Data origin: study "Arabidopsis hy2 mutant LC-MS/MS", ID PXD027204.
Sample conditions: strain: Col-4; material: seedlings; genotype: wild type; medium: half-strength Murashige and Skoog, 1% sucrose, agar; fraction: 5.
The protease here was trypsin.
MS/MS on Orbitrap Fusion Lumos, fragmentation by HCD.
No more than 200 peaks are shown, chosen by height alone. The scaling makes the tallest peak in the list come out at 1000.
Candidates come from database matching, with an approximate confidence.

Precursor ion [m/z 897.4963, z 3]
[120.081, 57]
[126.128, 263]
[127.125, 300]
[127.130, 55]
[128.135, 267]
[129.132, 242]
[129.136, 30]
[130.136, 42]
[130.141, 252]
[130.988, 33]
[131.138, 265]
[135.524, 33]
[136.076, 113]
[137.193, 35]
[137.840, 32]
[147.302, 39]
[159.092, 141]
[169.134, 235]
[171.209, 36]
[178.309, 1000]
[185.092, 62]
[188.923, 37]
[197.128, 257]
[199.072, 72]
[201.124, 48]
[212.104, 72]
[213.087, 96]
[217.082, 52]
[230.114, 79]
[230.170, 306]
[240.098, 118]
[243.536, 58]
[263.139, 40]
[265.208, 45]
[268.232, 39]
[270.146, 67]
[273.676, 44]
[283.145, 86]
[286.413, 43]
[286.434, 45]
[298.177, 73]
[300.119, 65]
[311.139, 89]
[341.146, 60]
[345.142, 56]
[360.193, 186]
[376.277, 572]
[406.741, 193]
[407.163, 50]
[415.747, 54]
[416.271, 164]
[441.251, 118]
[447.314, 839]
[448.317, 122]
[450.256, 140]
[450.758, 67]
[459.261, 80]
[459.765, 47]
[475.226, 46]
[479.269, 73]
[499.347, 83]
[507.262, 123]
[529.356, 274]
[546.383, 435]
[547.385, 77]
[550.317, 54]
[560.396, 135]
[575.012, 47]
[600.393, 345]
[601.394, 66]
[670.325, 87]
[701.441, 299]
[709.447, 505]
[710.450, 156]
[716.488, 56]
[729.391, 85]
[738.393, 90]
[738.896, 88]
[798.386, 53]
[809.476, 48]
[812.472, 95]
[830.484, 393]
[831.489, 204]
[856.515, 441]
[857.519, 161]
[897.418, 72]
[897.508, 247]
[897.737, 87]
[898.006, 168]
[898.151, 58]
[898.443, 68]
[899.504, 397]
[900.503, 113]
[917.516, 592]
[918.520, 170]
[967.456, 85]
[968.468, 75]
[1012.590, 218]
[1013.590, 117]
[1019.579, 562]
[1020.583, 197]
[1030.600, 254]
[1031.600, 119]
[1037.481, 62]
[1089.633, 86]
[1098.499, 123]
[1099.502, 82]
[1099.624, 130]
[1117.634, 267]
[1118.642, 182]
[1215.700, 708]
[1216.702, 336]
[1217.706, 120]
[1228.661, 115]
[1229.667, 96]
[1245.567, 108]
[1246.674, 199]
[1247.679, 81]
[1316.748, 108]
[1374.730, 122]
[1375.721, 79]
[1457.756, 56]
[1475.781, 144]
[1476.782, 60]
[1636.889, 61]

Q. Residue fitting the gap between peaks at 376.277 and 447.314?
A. Gap 71.037: alanine (A), residue mass 71.037.

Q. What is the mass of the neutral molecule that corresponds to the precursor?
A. Subtract 1.00728 from the m/z and multiply the result by 3: 2689.467 Da.

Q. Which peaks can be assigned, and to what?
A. y1 +K(+229.16) at 376.277, y2 +A at 447.314, y3 +V at 546.383, y4 +Y at 709.447, y5 +F at 856.515, y6 +Y at 1019.579, y8 +PV at 1215.700, y9 +T at 1316.748, b2 +(+229.16)-SV at 416.271, b3 +L at 529.356, b4 +A at 600.393, b5 +T at 701.441, b6 +E at 830.484, b7 +S at 917.516, b8 +L at 1030.600, b9 +S at 1117.634, b10 +E at 1246.674, b11 +Q at 1374.730, b12 +T at 1475.781, b6-H2O at 812.472, b7-H2O at 899.504, b8-H2O at 1012.590, b9-H2O at 1099.624, b10-H2O at 1228.661, a9 at 1089.633, internal PV-CO at 169.134, internal PV at 197.128, internal ES-H2O at 199.072, internal SL at 201.124, internal QT-H2O at 212.104, internal ES at 217.082, internal QT at 230.114, internal VY at 263.139, internal YF-CO at 283.145, internal TPV at 298.177, internal YF at 311.139, internal SEQ at 345.142, internal PVY at 360.193, internal PVYF at 507.262, internal PVYFY at 670.325, imm(F) at 120.081, imm(Y) at 136.076, cleaved tag at 230.170, reporter ion at 126.128, reporter ion at 127.125, reporter ion at 127.130, reporter ion at 128.135, reporter ion at 129.132, reporter ion at 129.136, reporter ion at 130.136, reporter ion at 130.141, reporter ion at 131.138, y2 iso1 at 448.317, y3 iso1 at 547.385, b4 iso1 at 601.394, y4 iso1 at 710.450, b6 iso1 at 831.489, y5 iso1 at 857.519, b7-H2O iso1 at 900.503, b7 iso1 at 918.520, b8-H2O iso1 at 1013.590, y6 iso1 at 1020.583, b8 iso1 at 1031.600, b9 iso1 at 1118.642, y8 iso1 at 1216.702, y8 iso2 at 1217.706, b10-H2O iso1 at 1229.667, b10 iso1 at 1247.679, b11 iso1 at 1375.721, b12 iso1 at 1476.782

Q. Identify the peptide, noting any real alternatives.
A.
* (+229.16)-SVLATESLSEQTPVYFYVAK(+229.16) [0.99]

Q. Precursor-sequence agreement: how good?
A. m/z calculated: 897.4946. Resulting error: +1.9 ppm.

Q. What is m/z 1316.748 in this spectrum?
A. m/z 1316.748 is identified as y9, representing the last 9 residues (TPVYFYVAK), charge 1+.

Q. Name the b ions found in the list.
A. b2, b3, b4, b5, b6, b7, b8, b9, b10, b11 and b12.